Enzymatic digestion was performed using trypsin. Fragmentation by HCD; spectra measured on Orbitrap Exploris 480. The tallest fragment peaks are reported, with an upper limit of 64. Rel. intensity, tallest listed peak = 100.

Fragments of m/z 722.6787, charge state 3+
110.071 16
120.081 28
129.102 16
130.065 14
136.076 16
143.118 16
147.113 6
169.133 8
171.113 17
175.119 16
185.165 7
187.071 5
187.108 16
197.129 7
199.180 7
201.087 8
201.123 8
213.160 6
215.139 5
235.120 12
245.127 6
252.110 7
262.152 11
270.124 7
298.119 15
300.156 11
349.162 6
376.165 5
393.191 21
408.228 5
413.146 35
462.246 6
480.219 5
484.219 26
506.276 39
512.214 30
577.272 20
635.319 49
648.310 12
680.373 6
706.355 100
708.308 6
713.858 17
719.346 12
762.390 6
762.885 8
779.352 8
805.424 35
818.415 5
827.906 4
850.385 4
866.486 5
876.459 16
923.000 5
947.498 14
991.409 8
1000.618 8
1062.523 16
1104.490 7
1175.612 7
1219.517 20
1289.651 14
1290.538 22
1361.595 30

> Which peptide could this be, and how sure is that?
[-17.0265]-QWDVMPHNIDAAVAEIMSR 99%

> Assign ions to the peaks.
| m/z | ion |
|---|---|
| 110.071 | H immonium |
| 143.118 | int AV-CO |
| 171.113 | int AV |
| 175.119 | y1 |
| 187.071 | int DA |
| 201.087 | int AE |
| 235.120 | int PH |
| 245.127 | y2-NH3 |
| 252.110 | int HN |
| 262.152 | y2 |
| 270.124 | a2 |
| 298.119 | b2 |
| 300.156 | int IDA |
| 349.162 | int PHN |
| 376.165 | y3-NH3 |
| 393.191 | y3 |
| 413.146 | b3 |
| 462.246 | int PHNI |
| 480.219 | int HNID |
| 484.219 | a4 |
| 506.276 | y4 |
| 512.214 | b4 |
| 577.272 | int PHNID |
| 635.319 | y5 |
| 648.310 | int PHNIDA |
| 706.355 | y6 |
| 713.858 | y13++ |
| 762.390 | y14++ |
| 762.885 | y14++ 13C |
| 805.424 | y7 |
| 827.906 | y15++ |
| 876.459 | y8 |
| 947.498 | y9 |
| 991.409 | b8 |
| 1062.523 | y10 |
| 1104.490 | b9 |
| 1175.612 | y11 |
| 1219.517 | b10 |
| 1289.651 | y12 |
| 1361.595 | b12 |